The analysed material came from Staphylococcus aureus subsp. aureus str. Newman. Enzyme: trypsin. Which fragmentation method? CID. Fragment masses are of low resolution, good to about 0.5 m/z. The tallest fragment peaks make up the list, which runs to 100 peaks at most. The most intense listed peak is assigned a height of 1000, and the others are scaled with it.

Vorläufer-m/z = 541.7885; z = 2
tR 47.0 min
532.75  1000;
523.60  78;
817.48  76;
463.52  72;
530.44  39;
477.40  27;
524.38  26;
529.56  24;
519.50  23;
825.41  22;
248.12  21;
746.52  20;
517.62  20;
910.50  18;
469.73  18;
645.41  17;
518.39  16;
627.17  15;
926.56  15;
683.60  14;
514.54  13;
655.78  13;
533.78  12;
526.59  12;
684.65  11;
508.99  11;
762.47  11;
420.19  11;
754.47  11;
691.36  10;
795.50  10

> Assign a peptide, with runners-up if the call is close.
EK[Label:13C(6)15N(2)]ATDFIDK[Label:13C(6)15N(2)]
Est. probability: 99%

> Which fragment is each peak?
precursor-H2O 2+ = 532.75, y7 = 817.48, y4 = 530.44, y8 2+ = 477.40, b2-H2O = 248.12

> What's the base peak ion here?
What appears at m/z 532.75 is precursor-H2O 2+, namely the whole peptide after loss of water.

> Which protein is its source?
UPF0337 protein SAV0840 (SAV0840, Q99VG5), residues 49 to 57.

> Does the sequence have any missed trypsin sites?
There are none.